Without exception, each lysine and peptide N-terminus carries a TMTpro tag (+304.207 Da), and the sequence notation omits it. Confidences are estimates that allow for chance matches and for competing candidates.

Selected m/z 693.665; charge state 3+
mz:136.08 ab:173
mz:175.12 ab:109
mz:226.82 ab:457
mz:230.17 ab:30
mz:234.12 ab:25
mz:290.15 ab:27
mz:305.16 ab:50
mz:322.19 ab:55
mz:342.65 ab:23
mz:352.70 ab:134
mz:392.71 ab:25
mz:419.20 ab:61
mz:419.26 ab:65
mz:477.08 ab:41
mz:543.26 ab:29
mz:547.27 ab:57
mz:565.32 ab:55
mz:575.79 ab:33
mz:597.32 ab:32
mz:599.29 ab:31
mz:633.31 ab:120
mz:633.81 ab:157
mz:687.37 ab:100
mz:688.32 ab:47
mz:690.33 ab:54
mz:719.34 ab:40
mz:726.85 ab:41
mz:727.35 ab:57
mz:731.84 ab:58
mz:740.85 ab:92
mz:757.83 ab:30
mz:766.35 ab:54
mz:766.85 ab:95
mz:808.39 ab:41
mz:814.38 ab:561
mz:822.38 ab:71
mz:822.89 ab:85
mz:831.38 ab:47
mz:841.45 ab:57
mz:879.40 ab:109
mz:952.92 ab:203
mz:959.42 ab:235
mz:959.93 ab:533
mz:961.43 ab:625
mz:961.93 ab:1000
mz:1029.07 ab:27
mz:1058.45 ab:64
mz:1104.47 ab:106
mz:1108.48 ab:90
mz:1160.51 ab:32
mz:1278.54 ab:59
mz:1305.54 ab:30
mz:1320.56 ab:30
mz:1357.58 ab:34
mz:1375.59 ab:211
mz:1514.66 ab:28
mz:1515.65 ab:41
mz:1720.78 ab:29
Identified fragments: Imm-Y (136.08), y1 (175.12), y2-NH3 (305.16), y2 (322.19), b3^2+ (352.70), b4-NH3^2+ (392.71), y3-NH3 (419.20), b1 (419.26), b7^2+ (575.79), y4 (599.29), b8^2+ (633.31), b8^2+ isotope (633.81), b3-NH3 (687.37), b10^2+ (690.33), b11-H2O^2+ (731.84), b11^2+ (740.85), y13^2+ (766.35), y13^2+ isotope (766.85), y7 (814.38), b12^2+ (822.38), b12^2+ isotope (822.89), b5-NH3 (841.45), b13^2+ (879.40), y9 (1058.45), y11 (1278.54), y12-H2O (1357.58), y12 (1375.59), y13-NH3 (1514.66), y13-NH3 isotope (1515.65)
Assignment: NERPGYEN[Deamidated]GGTYNFR
Probability: 0.99
Modified residues: deamidation on N8; Chemical formula: C84[13C]7H132N24[15N]2O30; Theoretical neutral mass: 2077.9778 Da; Share of listed intensity explained: 41%; Bond coverage: 12 of 14; From protein: Putative secreted protein (Bd2850, Q6MJD0); Residues: 155-169

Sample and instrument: Proteins were cut into peptides with trypsin. The experiment used Orbitrap Fusion Lumos as its mass spectrometer.